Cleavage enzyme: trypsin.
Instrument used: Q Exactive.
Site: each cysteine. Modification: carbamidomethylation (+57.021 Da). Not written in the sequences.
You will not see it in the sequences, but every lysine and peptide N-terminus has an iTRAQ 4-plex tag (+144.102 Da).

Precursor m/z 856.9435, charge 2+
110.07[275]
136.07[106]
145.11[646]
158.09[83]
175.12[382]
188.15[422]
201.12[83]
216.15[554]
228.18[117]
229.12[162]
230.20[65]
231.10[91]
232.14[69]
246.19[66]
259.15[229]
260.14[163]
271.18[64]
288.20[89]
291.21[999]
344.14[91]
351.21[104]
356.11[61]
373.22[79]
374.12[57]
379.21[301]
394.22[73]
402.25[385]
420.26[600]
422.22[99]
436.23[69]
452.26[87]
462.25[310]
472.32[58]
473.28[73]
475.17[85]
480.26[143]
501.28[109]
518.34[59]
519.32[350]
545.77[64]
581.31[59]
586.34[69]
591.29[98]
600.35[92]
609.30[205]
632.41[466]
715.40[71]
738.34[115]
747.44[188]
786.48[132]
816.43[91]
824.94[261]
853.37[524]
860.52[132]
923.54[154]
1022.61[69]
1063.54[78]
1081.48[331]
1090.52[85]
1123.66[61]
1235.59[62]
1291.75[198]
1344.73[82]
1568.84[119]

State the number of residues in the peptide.
Length: 12 residues.

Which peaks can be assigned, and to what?
* 291.21 = y1
* 145.11 = intact tag
* 420.26 = y2
* 216.15 = b1
* 853.37 = b6
* 632.41 = y4
* 188.15 = a1
* 402.25 = y2-H2O
* 519.32 = y3
* 1081.48 = b8
* 462.25 = b3-H2O
* 379.21 = b2
* 609.30 = b4
* 747.44 = y5
* 229.12 = internal DL
* 480.26 = b3
* 860.52 = y6
* 738.34 = b5
* 136.07 = Y immonium
* 351.21 = a2
* 591.29 = b4-H2O
* 344.14 = internal DLD
* 231.10 = internal TE
* 452.26 = a3
* 475.17 = internal TEED
* 201.12 = internal DL-CO
* 356.11 = internal EED-H2O
* 581.31 = a4
* 374.12 = internal EED

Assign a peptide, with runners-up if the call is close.
AYTEEDLDLVEK
Conf.: secure, 99%

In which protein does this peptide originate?
C-1-tetrahydrofolate synthase, cytoplasmic (Mthfd1, Q922D8), residues 722 to 733.

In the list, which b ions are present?
b1, b2, b3, b4, b5, b6 and b8.